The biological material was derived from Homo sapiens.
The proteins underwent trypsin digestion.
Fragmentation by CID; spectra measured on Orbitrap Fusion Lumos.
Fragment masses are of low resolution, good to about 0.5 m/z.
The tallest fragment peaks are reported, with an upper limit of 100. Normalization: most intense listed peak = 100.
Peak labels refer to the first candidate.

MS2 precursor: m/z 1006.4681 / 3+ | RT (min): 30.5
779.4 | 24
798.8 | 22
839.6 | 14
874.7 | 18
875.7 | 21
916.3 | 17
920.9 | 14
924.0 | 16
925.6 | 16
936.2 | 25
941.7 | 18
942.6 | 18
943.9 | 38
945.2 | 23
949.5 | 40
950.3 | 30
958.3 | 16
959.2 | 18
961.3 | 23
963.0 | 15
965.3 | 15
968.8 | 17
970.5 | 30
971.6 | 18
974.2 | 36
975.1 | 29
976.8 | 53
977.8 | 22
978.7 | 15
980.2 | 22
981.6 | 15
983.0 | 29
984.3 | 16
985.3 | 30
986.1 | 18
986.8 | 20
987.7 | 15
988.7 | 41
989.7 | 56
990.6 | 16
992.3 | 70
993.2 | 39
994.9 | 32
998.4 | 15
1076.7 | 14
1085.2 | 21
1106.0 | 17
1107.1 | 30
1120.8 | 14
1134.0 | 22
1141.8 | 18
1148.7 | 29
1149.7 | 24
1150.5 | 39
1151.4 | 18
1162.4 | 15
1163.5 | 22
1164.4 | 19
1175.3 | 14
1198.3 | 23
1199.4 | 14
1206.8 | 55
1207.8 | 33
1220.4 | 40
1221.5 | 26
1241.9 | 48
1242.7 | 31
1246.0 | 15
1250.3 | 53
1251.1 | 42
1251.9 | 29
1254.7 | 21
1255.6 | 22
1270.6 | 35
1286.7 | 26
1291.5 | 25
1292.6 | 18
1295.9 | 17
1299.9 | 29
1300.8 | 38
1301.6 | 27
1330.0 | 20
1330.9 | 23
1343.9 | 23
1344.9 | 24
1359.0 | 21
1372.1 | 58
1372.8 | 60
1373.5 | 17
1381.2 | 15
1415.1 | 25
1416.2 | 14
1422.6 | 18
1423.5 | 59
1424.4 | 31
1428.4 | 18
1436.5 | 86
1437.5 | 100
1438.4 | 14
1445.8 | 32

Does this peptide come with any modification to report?
Yes. The peptide carries the following: carbamidomethylation on C4, carbamidomethylation on C9, carbamidomethylation on C13, carbamidomethylation on C18 and carbamidomethylation on C22.

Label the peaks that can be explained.
y(7) = 779.4, y(8) = 942.6, y(11) = 1270.6, y(19)++ = 1150.5, y(20)++ = 1206.8, y(21)++ = 1250.3, y(24)++ = 1423.5, b(9) = 992.3, b(15)++ = 874.7, b(20)++ = 1163.5, b(21)++ = 1220.4, b(23)++ = 1343.9, b(24)++ = 1372.1, b(25)++ = 1436.5, y(24)+++ or b(17)-H2O++ = 949.5, b(9) iso1 = 993.2

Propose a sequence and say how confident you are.
TASC[Carbamidomethyl]VSLLC[Carbamidomethyl]RPVC[Carbamidomethyl]SRPAC[Carbamidomethyl]YSLC[Carbamidomethyl]SGQK
Match confidence: 0.99